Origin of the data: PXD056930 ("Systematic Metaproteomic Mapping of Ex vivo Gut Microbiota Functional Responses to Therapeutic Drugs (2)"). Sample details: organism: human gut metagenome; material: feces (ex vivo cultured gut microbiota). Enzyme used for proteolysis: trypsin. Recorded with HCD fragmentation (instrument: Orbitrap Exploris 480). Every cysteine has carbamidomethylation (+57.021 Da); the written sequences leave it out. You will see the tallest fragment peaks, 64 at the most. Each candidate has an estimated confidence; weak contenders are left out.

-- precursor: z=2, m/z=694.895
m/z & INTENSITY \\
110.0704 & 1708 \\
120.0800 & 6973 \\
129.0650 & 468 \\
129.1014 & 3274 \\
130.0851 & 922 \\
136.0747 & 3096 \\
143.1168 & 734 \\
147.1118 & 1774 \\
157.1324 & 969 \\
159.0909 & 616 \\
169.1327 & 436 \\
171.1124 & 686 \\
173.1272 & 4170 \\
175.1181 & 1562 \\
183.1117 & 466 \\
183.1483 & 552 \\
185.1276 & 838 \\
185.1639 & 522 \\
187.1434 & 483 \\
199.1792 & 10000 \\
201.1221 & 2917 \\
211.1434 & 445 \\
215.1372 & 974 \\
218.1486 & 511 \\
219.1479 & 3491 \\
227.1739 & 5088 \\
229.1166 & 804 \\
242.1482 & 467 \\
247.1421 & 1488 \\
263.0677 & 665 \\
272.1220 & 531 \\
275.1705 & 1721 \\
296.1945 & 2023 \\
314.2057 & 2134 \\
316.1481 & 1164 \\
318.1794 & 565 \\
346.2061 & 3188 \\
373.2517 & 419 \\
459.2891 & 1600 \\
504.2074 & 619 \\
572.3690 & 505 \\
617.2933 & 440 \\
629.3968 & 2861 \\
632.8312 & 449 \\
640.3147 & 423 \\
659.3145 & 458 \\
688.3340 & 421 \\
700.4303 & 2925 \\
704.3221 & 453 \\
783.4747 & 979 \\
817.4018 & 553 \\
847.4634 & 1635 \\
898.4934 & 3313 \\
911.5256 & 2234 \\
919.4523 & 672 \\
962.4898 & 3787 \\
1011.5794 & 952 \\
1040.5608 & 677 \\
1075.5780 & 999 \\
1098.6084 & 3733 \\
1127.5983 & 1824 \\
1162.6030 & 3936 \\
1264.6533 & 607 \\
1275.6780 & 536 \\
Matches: {"ILSLDM[Oxidation]AGLIAGAK": "firm, 99%"}
Molecular formula: C61H109N15O19S | Monoisotopic mass: 1387.7745 Da | Matched intensity: 64% | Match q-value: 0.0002 | Order taken from the database: none
Ion assignments:
129.0650	int. AG
129.1014	y1-H2O
130.0851	y1-NH3
143.1168	int. GL-CO
147.1118	y1
157.1324	int. IA-CO
171.1124	int. GL
185.1276	int. IA
199.1792	a2
201.1221	y2-NH3
218.1486	y2
227.1739	b2
229.1166	int. LD
242.1482	int. AGL
263.0677	int. DM[Oxidation]
275.1705	y3
296.1945	b3-H2O
314.2057	b3
316.1481	int. SLD
346.2061	y4
459.2891	y5
572.3690	y6
629.3968	y7
700.4303	y8
817.4018	b8
847.4634	y9
898.4934	y10-CH4SO
962.4898	y10
1011.5794	y11-CH4SO
1075.5780	y11
1098.6084	y12-CH4SO
1162.6030	y12
1275.6780	y13
Likely co-fragmented peptide: FVALMEEHSEPLNVDVVR [z=3] - y1 175.1181, b2 247.1421, b3 318.1794, y3 373.2517, y8 911.5256, y9 1040.5608, y10 1127.5983, y11 1264.6533